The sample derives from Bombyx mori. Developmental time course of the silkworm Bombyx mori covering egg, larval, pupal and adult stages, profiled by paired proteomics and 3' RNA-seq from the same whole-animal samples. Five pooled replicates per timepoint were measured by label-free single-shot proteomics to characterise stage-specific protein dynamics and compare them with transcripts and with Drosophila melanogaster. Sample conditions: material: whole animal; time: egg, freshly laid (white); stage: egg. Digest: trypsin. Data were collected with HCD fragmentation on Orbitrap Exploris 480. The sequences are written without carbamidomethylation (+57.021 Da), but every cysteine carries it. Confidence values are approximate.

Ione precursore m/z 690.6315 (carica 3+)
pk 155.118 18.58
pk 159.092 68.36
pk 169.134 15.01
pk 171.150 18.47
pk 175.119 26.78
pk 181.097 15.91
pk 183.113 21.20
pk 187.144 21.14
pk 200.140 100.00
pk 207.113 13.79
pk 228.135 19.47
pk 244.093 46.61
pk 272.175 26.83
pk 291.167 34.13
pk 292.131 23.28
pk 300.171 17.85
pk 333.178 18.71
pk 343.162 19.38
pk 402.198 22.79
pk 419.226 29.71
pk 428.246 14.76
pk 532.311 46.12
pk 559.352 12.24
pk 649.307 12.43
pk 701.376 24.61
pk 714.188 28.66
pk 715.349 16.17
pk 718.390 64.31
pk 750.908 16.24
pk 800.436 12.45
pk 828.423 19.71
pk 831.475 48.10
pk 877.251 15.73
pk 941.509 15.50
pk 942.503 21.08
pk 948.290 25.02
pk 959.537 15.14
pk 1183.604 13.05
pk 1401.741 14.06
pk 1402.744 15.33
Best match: M(diox)NCM(ox)EYAYQLWLQGSK (85%); alternatively other (15%)
Modified residues: dioxidation on M1 and oxidation on M4; Chemical formula: C89H132N22O29S3; Theoretical neutral mass: 2068.8693 Da; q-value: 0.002; Neutral mass: 2068.873 Da
Assignments: W immonium (159.092), LW-CO internal (272.175), y3 (291.167), YQ internal (292.131), LW internal (300.171), y4-NH3 (402.198), y4 (419.226), y5 (532.311), b5 (714.188), y6 (718.390), y7 (831.475), b6 (877.251), y8-NH3 (942.503), b7 (948.290), y8 (959.537)